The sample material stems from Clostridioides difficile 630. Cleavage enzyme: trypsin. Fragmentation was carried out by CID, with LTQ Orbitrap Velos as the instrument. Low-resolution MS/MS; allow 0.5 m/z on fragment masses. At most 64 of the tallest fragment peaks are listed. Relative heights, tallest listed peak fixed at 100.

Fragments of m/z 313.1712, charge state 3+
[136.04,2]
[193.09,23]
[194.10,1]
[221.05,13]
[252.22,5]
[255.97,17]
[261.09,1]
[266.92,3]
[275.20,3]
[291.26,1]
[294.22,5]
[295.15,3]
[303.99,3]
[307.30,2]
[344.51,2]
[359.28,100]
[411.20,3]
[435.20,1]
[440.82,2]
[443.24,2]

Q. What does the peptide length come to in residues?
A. Peptide length = 8 residues.

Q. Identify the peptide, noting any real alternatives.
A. GYVDIDKK
How sure: near certain

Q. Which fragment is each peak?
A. 275.20 = y2 | 252.22 = y4 2+ | 359.28 = y6 2+ | 440.82 = y7 2+ | 221.05 = b2 | 435.20 = b4 | 193.09 = a2 | 307.30 = precursor-H2O 3+